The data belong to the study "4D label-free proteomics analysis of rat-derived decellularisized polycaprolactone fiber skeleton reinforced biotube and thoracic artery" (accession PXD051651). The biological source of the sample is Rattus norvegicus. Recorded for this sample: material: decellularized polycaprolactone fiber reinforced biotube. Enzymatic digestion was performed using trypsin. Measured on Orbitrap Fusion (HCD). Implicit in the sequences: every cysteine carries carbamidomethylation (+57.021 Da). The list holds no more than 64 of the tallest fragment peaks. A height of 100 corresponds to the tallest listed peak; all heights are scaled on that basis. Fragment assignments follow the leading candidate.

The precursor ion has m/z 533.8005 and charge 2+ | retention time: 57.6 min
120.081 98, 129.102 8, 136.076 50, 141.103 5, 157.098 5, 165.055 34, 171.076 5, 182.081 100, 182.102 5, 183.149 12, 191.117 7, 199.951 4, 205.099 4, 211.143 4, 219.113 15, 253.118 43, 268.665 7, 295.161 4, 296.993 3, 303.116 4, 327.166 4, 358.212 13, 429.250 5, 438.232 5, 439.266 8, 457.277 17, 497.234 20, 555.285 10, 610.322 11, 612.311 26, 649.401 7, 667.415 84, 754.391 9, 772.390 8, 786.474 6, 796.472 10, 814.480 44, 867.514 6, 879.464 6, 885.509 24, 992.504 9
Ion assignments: 182.081 y1 | 253.118 y2 | 610.322 y5 | 457.277 b4 | 667.415 b6 | 814.480 b7 | 885.509 b8 | 439.266 b4-H2O | 268.665 b5-H2O 2+ | 649.401 b6-H2O | 796.472 b7-H2O | 867.514 b8-H2O | 183.149 PL-CO internal | 191.117 FA-CO internal | 211.143 PL internal | 219.113 FA internal | 358.212 PLF internal | 429.250 PLFA internal | 120.081 imm(F) | 136.076 imm(Y)
Proposed peptides:
  KQVTPLFAY 0.98
Modifications: none; Monoisotopic mass: 1065.5859 Da; Error: +0.5 ppm; Bonds covered: 4 of 8; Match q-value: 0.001; Source protein: Aminopeptidase N (Anpep, P15684); Species: Rattus norvegicus; Neutral mass: 1065.586 Da; Order not shown by the fragments: K1-T4, P5-L6